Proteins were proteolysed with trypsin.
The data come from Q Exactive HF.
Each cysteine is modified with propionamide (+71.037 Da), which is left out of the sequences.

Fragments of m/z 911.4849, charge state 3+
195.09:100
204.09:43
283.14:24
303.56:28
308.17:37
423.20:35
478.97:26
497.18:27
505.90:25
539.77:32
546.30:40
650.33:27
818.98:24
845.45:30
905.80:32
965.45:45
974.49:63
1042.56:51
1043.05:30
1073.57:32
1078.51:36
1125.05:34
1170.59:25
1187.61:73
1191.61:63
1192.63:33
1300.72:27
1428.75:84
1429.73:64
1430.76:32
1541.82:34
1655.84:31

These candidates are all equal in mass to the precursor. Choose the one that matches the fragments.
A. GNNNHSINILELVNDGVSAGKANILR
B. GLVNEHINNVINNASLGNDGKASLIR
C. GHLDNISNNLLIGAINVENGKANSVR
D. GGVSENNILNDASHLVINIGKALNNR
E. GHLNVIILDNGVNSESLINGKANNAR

C, i.e. GHLDNISNNLLIGAINVENGKANSVR. How many b and y ions match? 0 for A, 1 for B, 16 for C, 1 for D and 2 for E.

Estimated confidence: confident, 99%
Fragment matches:
  195.09 b2
  308.17 b3
  423.20 b4
  539.77 b10^2
  546.30 y5
  650.33 b6
  818.98 y16-18^2
  845.45 y8
  905.80 prec-17^3
  965.45 b9
  974.49 y9
  1073.57 y10
  1078.51 b10
  1170.59 y11-17
  1187.61 y11
  1191.61 b11
  1300.72 y12
  1428.75 y14
  1541.82 y15